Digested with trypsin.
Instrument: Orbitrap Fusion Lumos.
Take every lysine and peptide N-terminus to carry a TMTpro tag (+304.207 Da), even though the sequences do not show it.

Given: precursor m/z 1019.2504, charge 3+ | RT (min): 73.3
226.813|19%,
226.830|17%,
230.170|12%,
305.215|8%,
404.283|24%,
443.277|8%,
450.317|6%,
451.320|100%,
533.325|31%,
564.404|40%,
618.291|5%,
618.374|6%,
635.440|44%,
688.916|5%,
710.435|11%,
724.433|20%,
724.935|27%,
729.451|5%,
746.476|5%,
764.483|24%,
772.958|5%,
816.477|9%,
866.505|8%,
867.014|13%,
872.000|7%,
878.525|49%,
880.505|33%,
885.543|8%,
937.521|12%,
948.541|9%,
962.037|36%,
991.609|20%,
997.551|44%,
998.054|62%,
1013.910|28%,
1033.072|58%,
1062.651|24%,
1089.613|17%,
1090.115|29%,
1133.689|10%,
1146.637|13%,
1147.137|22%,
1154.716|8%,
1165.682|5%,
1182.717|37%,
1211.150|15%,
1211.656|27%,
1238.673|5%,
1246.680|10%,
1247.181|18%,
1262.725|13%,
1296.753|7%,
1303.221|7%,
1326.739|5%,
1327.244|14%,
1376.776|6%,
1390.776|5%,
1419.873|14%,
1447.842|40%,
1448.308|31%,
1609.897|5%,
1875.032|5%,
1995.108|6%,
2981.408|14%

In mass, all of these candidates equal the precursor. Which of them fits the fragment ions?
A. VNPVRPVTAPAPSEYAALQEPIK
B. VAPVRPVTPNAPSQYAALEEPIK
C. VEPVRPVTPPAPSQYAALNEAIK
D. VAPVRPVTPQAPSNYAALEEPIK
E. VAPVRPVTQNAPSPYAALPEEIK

C (VEPVRPVTPPAPSQYAALNEAIK). Matched b and y ions by option: 6 for A, 6 for B, 30 for C, 6 for D and 6 for E.

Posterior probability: 99%
Labelled peaks: {"451.320": "y1", "998.054": "b16(2+) iso1", "1033.072": "b17(2+)", "878.525": "y5", "997.551": "b16(2+)", "635.440": "y3", "564.404": "y2", "1182.717": "b8", "962.037": "b15(2+)", "880.505": "b14(2+)", "533.325": "b2", "1090.115": "b18(2+) iso1", "1211.656": "b20(2+) iso1", "724.935": "b11(2+) iso1", "404.283": "b1", "764.483": "y4", "1062.651": "y7", "1147.137": "b19(2+) iso1", "991.609": "y6", "724.433": "b11(2+)", "1247.181": "b21(2+) iso1", "1089.613": "b18(2+)", "1211.150": "b20(2+)", "1327.244": "y22(2+) iso1", "1146.637": "b19(2+)", "937.521": "y15(2+)", "1133.689": "y8", "1246.680": "b21(2+)", "816.477": "b13(2+)", "305.215": "whole tag", "443.277": "b5(2+)", "1154.716": "a8", "885.543": "b5", "872.000": "b14-17(2+)", "1303.221": "b22(2+)", "1296.753": "y9", "729.451": "b4", "746.476": "y4-18", "1165.682": "b8-17", "688.916": "b10(2+)", "772.958": "b12(2+)", "618.291": "internal-PSQYAA", "1326.739": "y22(2+)"}